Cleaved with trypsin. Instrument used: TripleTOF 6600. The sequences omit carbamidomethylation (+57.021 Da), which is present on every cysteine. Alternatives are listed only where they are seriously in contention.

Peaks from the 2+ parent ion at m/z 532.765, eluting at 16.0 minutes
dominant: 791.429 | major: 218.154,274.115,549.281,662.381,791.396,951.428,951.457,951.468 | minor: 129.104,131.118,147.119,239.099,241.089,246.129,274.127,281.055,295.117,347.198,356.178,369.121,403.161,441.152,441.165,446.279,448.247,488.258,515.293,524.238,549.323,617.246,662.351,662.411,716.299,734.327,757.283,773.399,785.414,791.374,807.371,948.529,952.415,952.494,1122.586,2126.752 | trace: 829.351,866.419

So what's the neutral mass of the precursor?
Using (m/z − 1.00728) × 2, the mass is 1063.515 Da.

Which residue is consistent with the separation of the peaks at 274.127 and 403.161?
They sit 129.034 apart, and that matches glutamate (E) (residue mass 129.043).

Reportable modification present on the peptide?
The answer is no.

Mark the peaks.
129.10 y1-H2O | 147.12 y1 | 218.15 y2 | 246.13 a2 | 274.13 b2 | 347.20 y3 | 403.16 b3 | 448.25 y4 | 662.38 y6 | 773.40 y7-H2O | 791.43 y7 | 951.46 y8

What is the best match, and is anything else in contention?
ICELTTEAK (99%)

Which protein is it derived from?
Trematode PH-like domain-containing protein (X801_00047, A0A1S8XC95), residues 128 to 136 (shared; other genes: 1).

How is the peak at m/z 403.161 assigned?
That peak, m/z 403.161, is b3: the first 3 residues (ICE), charge 1+.

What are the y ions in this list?
y1, y2, y3, y4, y6, y7 and y8.

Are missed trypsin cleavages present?
None present.